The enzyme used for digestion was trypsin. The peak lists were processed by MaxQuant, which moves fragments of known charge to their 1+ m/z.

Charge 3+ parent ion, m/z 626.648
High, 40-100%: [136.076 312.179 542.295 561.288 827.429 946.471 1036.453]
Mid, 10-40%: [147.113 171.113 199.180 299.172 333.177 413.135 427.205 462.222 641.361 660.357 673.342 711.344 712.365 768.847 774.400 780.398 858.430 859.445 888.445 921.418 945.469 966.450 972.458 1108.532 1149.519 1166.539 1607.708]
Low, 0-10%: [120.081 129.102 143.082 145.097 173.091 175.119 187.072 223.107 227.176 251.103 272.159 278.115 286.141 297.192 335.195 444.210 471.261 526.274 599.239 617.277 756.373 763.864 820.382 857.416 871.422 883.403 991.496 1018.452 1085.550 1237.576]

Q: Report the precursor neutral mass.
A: 1876.922 Da [(m/z − 1.00728) × 3].

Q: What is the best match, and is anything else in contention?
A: DKGGIAVADYNNVVEGEK, 99%

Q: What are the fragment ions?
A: [(136.076, "Y immonium"), (561.288, "y5"), (827.429, "b9"), (542.295, "b6"), (312.179, "b7-H2O++"), (888.445, "y8"), (333.177, "y3"), (641.361, "b7"), (774.400, "y7"), (1149.519, "y10-NH3"), (147.113, "y1"), (660.357, "y6"), (462.222, "y4"), (171.113, "internal GI"), (1166.539, "y10"), (299.172, "internal GGIA"), (780.398, "y15-H2O++"), (1237.576, "y11"), (187.072, "internal AD"), (129.102, "y1-H2O"), (857.416, "b17-H2O++"), (286.141, "internal VAD"), (444.210, "y4-H2O"), (471.261, "b5"), (871.422, "y8-NH3"), (278.115, "internal YN")]